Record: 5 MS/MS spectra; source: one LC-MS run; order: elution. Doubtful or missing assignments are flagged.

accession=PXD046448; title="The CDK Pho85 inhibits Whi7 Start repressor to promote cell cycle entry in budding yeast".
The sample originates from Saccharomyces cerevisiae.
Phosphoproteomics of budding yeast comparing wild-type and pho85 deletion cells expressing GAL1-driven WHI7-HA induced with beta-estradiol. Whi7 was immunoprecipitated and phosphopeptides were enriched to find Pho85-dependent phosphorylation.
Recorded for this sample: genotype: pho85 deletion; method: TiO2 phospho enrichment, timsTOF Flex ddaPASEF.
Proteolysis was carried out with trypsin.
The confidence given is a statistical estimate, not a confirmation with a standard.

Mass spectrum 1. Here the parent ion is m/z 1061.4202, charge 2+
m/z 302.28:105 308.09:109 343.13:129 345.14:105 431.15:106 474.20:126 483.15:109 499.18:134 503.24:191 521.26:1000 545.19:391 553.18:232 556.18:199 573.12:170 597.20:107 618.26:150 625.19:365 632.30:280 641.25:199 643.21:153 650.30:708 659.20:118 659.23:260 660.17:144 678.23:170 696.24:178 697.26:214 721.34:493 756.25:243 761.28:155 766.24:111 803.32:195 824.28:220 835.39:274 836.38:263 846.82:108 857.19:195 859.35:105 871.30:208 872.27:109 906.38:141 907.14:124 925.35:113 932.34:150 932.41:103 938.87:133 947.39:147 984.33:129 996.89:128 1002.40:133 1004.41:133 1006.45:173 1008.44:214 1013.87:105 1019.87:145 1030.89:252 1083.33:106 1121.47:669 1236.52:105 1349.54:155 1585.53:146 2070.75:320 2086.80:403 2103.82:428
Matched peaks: y5 521.26, y6 650.30, y7 721.34, y8 835.39, y10 1006.45, y11 1121.47, y12^2 618.26, y13 1349.54, y19^2 1004.41, b4 431.15, b5 545.19, b6 659.23, y5-H2O 503.24, y6-H2O 632.30, y9-NH3 932.41, b7-NH3 756.25, b9-NH3 984.33, int NNN 343.13
Best candidate: NDSNNNNNNN(deam)GNNAESGETK
Assignment confidence: 0.98
Calculated mass: 2120.8227 Da
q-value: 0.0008
Organism: Saccharomyces cerevisiae
Order not shown by the fragments: D2-N4, G11-N12, S16-K20

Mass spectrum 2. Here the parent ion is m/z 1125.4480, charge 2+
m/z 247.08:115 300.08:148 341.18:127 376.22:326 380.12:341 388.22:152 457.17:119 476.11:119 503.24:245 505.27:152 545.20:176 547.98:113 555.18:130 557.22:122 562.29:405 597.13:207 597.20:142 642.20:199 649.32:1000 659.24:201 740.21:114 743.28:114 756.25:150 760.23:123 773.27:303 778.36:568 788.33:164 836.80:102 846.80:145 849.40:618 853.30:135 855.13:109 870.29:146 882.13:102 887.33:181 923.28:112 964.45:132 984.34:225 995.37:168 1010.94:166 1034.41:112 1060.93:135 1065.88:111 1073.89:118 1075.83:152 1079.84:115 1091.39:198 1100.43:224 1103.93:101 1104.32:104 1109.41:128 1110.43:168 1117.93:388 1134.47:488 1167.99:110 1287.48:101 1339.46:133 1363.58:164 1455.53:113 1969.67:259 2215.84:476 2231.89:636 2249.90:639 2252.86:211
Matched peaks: y3 376.22, y4 505.27, y5 562.29, y6 649.32, y7 778.36, y8 849.40, y13 1363.58, b5 545.20, b6 659.24, b8 887.33, b12 1287.48, b3-NH3 300.08, b6-NH3 642.20, b7-NH3 756.25, b8-NH3 870.29, b9-NH3 984.34, b14-NH3 1455.53, prec 2249.90
Best candidate: NDSNNNNNNN(deam)GNNAESGETKQ
Assignment confidence: 0.70
Competing matches: NDSNNNNNN(deam)NGNNAESGETKQ (confidence 0.10); NDSNNNNNNNGN(deam)NAESGETKQ (confidence 0.10); NDSNNNNNNNGNN(deam)AESGETKQ (confidence 0.10)
Localization is not certain.
Organism: Saccharomyces cerevisiae

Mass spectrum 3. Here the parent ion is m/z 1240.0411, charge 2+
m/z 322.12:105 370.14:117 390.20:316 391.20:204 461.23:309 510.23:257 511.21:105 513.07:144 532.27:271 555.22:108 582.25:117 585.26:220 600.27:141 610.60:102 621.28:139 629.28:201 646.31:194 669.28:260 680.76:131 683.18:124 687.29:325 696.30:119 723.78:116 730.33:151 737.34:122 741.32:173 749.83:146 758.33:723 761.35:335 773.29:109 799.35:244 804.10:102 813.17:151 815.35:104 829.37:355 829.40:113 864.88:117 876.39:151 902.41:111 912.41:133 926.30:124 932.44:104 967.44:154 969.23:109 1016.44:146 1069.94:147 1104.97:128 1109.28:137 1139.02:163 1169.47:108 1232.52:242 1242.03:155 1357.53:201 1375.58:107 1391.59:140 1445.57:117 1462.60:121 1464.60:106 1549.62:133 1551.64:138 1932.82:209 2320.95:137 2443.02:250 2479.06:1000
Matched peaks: y4 390.20, y5 461.23, y6 532.27, y7 646.31, y8 761.35, y14 1391.59, y14^2 696.30, y15 1462.60, y16 1549.62, b8 687.29, b9 758.33, b10 829.37, b16 1375.58, y7-NH3 629.28, y15-NH3 1445.57, y21-H2O 1932.82, b6-H2O 511.21, b8-H2O 669.28, b11-H2O 912.41, a9 730.33
Best candidate: AAEAGETGAATSATEGDNNN(deam)NAAAGDK
Assignment confidence: 0.75
Competing matches: AAEAGETGAATSATEGDN(deam)NNNAAAGDK (confidence 0.05)
Localization is not certain.

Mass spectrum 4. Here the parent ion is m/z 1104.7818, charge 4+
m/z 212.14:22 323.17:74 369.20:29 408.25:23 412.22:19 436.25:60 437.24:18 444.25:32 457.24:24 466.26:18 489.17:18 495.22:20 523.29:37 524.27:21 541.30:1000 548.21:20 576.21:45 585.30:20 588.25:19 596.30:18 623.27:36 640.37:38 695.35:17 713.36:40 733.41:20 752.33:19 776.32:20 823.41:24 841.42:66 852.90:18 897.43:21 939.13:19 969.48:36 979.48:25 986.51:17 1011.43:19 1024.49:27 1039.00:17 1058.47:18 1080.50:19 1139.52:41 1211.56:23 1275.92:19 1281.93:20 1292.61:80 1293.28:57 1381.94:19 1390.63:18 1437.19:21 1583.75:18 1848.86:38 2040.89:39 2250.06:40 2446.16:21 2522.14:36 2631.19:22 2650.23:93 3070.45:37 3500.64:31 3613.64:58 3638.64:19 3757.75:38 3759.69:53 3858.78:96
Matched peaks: y4 444.25, y5 541.30, y6 640.37, b6 457.24, b7 585.30, b8 713.36, b9 841.42, b10 969.48, b20 2250.06, y5-H2O 523.29, y5-NH3 524.27, b8-H2O 695.35, b9-H2O 823.41, b11-NH3 1080.50, b17-NH3 1848.86, b27-NH3 3070.45, b33-H2O 3757.75, int PPQ 323.17, int PPQI 436.25, int NDMQ 489.17
Best candidate: AATAAAQQQQQQQQQQQQQQQQHQTQSISNDMQVPPQIS as its M+1 isotope
Assignment confidence: 0.55

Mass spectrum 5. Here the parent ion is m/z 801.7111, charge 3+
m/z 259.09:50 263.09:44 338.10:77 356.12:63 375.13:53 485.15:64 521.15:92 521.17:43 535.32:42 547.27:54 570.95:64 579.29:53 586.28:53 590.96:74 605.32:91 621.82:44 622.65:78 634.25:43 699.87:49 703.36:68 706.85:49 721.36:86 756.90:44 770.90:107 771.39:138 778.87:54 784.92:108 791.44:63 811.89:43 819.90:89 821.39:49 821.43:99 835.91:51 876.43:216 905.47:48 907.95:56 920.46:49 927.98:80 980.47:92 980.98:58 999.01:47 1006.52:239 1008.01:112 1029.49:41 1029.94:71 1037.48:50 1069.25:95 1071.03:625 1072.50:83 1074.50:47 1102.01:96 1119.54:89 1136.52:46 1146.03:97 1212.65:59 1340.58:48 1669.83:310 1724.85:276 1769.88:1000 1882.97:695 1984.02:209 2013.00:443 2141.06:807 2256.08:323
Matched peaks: y2 263.09, y4 521.17, y5 634.25, y17^2 980.47, y18^2 1037.48, y19^2 1102.01, b14^2 770.90, b16 1769.88, b17 1882.97, b18^2 1006.52, b19 2141.06, b19^2 1071.03, b20 2256.08, y20-H2O^2 1136.52, b16-H2O^2 876.43, b20-H2O^2 1119.54, int EE 259.09
Best candidate: ISENGQ(deam)RDLDRIAAQTLEEDE
Assignment confidence: 0.40
Competing matches: ISEN(deam)GQRDLDRIAAQTLEEDE (confidence 0.35); ISENGQRDLDRIAAQ(deam)TLEEDE (confidence 0.10)
Localization is not certain.